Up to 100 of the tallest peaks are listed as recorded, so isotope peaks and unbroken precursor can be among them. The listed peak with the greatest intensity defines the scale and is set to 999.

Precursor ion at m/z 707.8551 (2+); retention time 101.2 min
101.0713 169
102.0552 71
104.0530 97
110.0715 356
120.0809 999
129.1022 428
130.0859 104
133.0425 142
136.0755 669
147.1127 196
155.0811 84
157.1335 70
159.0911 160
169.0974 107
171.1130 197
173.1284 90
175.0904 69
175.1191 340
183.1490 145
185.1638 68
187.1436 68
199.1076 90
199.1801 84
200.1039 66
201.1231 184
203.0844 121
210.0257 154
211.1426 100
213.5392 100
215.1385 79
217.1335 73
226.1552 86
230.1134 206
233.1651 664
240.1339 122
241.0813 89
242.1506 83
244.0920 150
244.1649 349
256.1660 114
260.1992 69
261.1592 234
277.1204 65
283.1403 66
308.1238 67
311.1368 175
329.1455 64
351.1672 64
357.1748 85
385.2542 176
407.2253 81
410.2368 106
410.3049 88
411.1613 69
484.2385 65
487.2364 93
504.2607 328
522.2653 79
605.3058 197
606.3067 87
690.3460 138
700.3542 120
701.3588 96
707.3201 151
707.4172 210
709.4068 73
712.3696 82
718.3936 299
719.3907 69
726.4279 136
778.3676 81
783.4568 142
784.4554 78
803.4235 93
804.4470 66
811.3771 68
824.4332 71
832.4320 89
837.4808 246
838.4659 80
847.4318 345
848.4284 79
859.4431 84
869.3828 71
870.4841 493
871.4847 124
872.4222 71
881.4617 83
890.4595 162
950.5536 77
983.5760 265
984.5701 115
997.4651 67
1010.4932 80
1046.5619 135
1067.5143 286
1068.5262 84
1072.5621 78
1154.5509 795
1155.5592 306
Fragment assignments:
mz,ion
175.12,y1
504.26,y4
605.31,y5
718.39,y6
847.43,y7
1010.49,y8
1067.51,y9
1154.55,y10
261.16,b2
487.24,y4-NH3
233.17,a2
308.12,internal-SGY
102.06,immonium E
104.05,immonium M
120.08,immonium F
136.08,immonium Y
606.31,y5 iso1
719.39,y6 iso1
848.43,y7 iso1
1068.53,y9 iso1
1155.56,y10 iso1
Ranked matches:
#1 FLSGYELTPTMR	very high
Modified residues: none
Elemental formula: C64H99N15O19S
Calculated monoisotopic mass: 1413.6962 Da
Precursor mass error: -0.4 ppm
Explained intensity: 39%
Cleavage: one end was not made by the enzyme

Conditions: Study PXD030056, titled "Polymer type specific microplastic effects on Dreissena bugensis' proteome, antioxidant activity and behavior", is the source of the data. Sampled organism(s): Dreissena rostriformis bugensis. Conditions of this sample: material: digestive gland. enzyme=trypsin. The measurements were made on Q Exactive HF-X.